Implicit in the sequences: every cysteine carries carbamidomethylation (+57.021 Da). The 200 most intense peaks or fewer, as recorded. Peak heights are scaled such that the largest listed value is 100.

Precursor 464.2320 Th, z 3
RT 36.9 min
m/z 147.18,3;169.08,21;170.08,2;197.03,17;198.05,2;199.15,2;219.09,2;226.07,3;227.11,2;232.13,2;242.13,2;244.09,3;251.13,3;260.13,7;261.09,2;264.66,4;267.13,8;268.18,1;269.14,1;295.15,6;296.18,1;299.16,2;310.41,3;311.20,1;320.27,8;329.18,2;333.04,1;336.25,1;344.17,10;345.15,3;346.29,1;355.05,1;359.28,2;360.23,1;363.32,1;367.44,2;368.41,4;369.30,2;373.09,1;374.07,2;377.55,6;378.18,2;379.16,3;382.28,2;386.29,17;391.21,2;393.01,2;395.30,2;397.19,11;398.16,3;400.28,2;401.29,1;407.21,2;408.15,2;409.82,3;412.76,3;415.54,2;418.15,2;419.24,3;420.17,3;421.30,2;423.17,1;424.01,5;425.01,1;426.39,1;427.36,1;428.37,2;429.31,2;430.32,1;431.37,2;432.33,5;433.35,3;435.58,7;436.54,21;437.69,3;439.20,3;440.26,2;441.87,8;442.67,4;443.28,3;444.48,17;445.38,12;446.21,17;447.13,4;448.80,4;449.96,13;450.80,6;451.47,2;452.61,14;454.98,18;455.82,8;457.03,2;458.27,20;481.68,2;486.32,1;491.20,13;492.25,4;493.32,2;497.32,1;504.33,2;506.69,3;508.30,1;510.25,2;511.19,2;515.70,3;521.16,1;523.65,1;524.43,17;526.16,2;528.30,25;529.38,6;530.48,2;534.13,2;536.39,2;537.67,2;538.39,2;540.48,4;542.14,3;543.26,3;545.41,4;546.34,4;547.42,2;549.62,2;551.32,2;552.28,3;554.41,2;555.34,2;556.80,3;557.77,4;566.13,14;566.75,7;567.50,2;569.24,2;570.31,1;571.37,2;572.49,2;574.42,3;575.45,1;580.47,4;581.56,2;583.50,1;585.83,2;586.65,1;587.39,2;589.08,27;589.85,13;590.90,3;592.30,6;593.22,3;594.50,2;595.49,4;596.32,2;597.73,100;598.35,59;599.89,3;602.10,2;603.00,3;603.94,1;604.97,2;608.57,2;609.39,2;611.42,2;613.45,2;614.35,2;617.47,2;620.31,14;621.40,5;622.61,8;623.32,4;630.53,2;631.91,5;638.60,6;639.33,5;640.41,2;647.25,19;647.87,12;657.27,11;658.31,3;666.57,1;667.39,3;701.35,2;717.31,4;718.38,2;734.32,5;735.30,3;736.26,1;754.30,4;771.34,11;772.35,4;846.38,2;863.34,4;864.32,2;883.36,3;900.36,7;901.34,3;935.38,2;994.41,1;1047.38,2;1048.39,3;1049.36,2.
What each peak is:
260.13  y2+
397.19  y3+
528.30  y4+
657.27  y5+
771.34  y6+
386.29  y6++
900.36  y7+
524.43  y8++
597.73  y9++
647.25  y10++
197.03  b2+
344.17  b3+
491.20  b4+
620.31  b5+
734.32  b6+
863.34  b7+
566.13  b9++
622.61  b10++
169.08  a2+
458.27  parent-H2O+++
398.16  y3+ M+1
492.25  b4+ M+1
529.38  y4+ M+1
621.40  b5+ M+1
658.31  y5+ M+1
735.30  b6+ M+1
772.35  y6+ M+1
864.32  b7+ M+1
901.34  y7+ M+1
Best hit: PVFFENEMHLK 99%
PTMs: none
Formula: C65H95N15O17S
Theoretical neutral mass: 1389.6751 Da
Explained intensity: 38%
Bonds covered: 10 of 10
Observed mass: 1389.674 Da
Peptide ends: one end was not made by the enzyme

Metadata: Experimental condition: run type: standard; material: synthetic tryptic peptide pool. Acquisition: CID on Orbitrap Fusion ETD. Fragment masses are of low resolution, good to about 0.5 m/z. These are synthetic peptides, not a digest.